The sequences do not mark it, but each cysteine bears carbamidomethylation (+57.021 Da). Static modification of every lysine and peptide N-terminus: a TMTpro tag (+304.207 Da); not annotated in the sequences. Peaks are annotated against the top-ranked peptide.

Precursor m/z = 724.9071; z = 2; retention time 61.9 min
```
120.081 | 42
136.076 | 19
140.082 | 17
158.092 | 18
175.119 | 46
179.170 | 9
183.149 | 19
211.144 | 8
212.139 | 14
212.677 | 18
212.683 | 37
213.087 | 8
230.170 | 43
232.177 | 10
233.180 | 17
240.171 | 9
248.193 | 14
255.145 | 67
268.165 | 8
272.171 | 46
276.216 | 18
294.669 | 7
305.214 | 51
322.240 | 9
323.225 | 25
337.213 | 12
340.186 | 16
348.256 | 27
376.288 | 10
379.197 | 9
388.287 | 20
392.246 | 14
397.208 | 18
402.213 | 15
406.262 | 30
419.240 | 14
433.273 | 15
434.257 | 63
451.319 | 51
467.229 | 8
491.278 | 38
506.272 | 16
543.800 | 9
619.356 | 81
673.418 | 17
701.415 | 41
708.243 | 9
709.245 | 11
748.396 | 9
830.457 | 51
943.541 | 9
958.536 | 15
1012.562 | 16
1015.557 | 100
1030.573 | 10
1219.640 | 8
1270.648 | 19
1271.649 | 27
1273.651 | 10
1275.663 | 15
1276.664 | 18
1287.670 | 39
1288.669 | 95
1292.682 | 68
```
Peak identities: immonium F 120.081, y_1-NH3 158.092, y_1 175.119, int. PI-CO 183.149, int. PI 211.144, y_2-NH3 255.145, int. GPI 268.165, y_2 272.171, whole tag 305.214, int. PIE 340.186, int. GPIE 397.208, y_3-NH3 402.213, a_1 406.262, y_3 419.240, b_1 434.257, b_2 491.278, y_4 506.272, y_5 619.356, a_4 673.418, b_4 701.415, y_6 748.396, b_5 830.457, b_6 943.541, y_8 958.536, b_7-H2O 1012.562, y_9 1015.557, b_7 1030.573
Peptide candidates:
1) EGPIEISFPR, very strong
Mods: only the fixed ones | Calculated mass: 1447.7996 Da | Error: +0.1 ppm | Intensity explained: 53% | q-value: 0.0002 | Protein match: Protein kinase C theta type (Prkcq, Q9WTQ0) | Position in protein: 313-322 | Order not fixed by the main ion series: P3-I4

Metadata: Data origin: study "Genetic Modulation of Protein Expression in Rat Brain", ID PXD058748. The material is from Rattus norvegicus. Digestion enzyme: trypsin. Instrument and fragmentation method: Orbitrap Fusion, HCD.